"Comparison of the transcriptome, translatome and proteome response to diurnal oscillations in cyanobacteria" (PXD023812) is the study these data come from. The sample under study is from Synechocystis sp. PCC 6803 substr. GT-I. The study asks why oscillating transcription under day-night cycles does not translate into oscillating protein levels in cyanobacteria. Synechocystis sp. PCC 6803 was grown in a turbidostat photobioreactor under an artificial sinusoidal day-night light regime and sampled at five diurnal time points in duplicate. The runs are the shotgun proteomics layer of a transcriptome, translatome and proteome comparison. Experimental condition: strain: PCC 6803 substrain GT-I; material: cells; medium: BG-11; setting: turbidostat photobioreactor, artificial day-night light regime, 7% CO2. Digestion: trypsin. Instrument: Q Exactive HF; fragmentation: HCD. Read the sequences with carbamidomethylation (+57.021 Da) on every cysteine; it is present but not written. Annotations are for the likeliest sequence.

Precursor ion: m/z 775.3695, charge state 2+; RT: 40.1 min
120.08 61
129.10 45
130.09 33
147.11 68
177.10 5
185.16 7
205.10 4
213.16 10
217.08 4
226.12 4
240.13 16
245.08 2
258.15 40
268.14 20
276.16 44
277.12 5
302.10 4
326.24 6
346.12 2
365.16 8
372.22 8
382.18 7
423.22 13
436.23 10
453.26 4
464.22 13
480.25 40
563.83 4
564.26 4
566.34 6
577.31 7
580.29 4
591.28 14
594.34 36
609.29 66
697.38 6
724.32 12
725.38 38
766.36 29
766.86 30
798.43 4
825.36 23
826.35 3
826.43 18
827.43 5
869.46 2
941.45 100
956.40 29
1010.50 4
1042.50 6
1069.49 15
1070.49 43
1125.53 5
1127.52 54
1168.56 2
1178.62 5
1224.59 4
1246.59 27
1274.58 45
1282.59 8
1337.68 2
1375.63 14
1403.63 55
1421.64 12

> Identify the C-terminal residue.
Residue: lysine (K).

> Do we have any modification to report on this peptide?
Affirmative: cyclisation to pyroglutamate on the N-terminus.

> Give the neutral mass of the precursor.
1548.724 Da [(m/z − 1.00728) × 2].

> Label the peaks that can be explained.
147.11 [y1] | 276.16 [y2] | 423.22 [y3] | 480.25 [y4] | 609.29 [y5] | 724.32 [y6] | 825.36 [y7] | 956.40 [y8] | 1069.49 [y9] | 1168.56 [y10] | 1282.59 [y11] | 268.14 [b2] | 382.18 [b3] | 594.34 [b5] | 725.38 [b6] | 826.43 [b7] | 941.45 [b8] | 1070.49 [b9] | 1127.52 [b10] | 564.26 [b10^2+] | 1274.58 [b11] | 1403.63 [b12] | 129.10 [y1-H2O] | 130.09 [y1-NH3] | 258.15 [y2-H2O] | 591.28 [y5-H2O] | 365.16 [b3-NH3] | 464.22 [b4-NH3] | 577.31 [b5-NH3] | 566.34 [a5] | 697.38 [a6] | 798.43 [a7] | 1042.50 [a9] | 1246.59 [a11] | 1375.63 [a12] | 766.36 [parent-H2O^2+] | 177.10 [GF-CO internal] | 185.16 [VL-CO internal] | 205.10 [GF internal] | 213.16 [VL internal] | 217.08 [TD internal] | 245.08 [DE internal] | 277.12 [FE internal] | 302.10 [DEG internal] | 346.12 [TDE internal] | 120.08 [immonium F] | 766.86 [parent-H2O^2+ 13C]

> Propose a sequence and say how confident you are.
(pyro)-QRNVLMTDEGFEK, high

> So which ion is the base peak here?
The m/z 941.45 peak is b8, meaning the first 8 residues (QRNVLMTD), charge 1+.